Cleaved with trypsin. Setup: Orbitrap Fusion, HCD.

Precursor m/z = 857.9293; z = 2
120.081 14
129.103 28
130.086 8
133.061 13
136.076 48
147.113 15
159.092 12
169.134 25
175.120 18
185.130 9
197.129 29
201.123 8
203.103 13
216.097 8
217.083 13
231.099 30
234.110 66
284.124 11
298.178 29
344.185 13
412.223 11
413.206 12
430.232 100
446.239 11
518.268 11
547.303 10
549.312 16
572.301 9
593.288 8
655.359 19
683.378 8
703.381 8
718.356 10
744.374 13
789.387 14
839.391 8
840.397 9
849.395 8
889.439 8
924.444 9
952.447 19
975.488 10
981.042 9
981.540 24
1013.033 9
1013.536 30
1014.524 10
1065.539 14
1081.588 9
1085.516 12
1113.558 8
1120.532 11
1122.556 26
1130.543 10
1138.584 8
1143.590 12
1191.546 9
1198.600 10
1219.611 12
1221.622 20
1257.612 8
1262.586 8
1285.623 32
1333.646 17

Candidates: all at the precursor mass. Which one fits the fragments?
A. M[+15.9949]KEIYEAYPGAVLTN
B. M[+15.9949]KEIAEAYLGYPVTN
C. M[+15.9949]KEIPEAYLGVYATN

Best fit: B

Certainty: 0.99
Assigned peaks: 430.232 (y4+), 234.110 (y2+), 136.076 (imm Y), 1285.623 (b11+), 298.178 (PVT internal), 1122.556 (b10+), 1221.622 (b11-CH4SO+), 952.447 (b8+), 1065.539 (b9+), 789.387 (b7+), 133.061 (y1+), 217.083 (y2-NH3+), 413.206 (y4-NH3+), 412.223 (y4-H2O+), 518.268 (b4+), 216.097 (y2-H2O+)